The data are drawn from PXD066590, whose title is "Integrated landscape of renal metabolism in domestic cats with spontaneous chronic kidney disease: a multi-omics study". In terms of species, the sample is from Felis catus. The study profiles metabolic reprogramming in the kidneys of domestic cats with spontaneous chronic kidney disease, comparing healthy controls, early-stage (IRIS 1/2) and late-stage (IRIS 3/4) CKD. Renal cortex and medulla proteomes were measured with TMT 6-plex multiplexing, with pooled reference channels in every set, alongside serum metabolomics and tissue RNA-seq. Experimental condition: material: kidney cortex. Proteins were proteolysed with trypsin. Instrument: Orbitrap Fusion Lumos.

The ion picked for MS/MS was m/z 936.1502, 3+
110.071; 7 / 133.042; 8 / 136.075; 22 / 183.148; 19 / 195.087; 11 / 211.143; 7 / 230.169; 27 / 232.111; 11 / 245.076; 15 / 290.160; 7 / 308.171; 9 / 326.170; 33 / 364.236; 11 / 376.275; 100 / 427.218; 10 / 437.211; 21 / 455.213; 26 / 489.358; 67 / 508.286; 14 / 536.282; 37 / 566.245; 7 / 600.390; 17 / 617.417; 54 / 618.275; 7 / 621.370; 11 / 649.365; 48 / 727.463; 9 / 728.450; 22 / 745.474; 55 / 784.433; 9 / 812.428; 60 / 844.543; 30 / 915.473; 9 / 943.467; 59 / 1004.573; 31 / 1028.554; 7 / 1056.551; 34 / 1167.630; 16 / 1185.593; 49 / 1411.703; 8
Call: HGLEVIYMIEPIDEYC[Carbamidomethyl]VQQLK[TMT6plex]
Estimated probability: 0.99
Chemical formula: C124[13C]4H201N28[15N]O37S2; Calculated mass: 2805.4284 Da; Bonds covered: 17 of 20; Measured neutral mass: 2805.429 Da
Peaks accounted for: 110.071 imm(H) | 133.042 imm(C(cam)) | 136.075 imm(Y) | 183.148 internal PI-CO | 195.087 b(2) | 211.143 internal PI | 230.169 tag ion | 245.076 internal DE | 290.160 b(3)-H2O | 308.171 b(3) | 326.170 internal PID | 376.275 y(1) | 437.211 b(4) | 455.213 internal EPID | 489.358 y(2) | 508.286 a(5) | 536.282 b(5) | 600.390 y(3)-NH3 | 617.417 y(3) | 618.275 internal PIDEY | 621.370 a(6) | 649.365 b(6) | 727.463 y(4)-H2O | 728.450 y(4)-NH3 | 745.474 y(4) | 784.433 a(7) | 812.428 b(7) | 844.543 y(5) | 915.473 a(8) | 943.467 b(8) | 1004.573 y(6) | 1028.554 a(9) | 1056.551 b(9) | 1167.630 y(7) | 1185.593 b(10) | 1411.703 y(9)